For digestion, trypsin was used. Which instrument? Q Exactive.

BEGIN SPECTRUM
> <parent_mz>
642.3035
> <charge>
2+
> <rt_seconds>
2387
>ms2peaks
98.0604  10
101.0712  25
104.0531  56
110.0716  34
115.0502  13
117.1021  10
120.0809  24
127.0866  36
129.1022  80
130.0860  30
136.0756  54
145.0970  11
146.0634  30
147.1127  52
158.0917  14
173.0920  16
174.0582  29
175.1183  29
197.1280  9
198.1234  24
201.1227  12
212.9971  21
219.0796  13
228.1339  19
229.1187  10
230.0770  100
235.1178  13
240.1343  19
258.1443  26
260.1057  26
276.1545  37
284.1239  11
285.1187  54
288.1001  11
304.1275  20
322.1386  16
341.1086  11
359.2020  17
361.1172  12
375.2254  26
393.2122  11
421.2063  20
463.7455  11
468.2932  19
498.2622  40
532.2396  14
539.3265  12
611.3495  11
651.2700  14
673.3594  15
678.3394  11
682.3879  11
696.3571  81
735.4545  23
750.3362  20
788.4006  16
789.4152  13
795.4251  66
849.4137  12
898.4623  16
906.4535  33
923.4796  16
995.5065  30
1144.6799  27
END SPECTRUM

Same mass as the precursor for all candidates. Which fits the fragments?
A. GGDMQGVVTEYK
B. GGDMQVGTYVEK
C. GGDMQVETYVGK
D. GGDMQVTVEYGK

Answer: B
How many b and y ions match? 6 for A, 9 for B, 7 for C and 7 for D.

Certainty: secure
Peak assignments: immonium Q 101.07; immonium M 104.05; b2 115.05; y1-H2O 129.10; y1-NH3 130.09; immonium Y 136.08; y1 147.11; b3 230.08; y2-H2O 258.14; y2 276.15; int(GTY-H2O) 304.13; int(GTY) 322.14; b4 361.12; y3 375.23; int(VGTY) 421.21; y6-H2O 678.34; y6 696.36; y7 795.43; y8-NH3 906.45; y8 923.48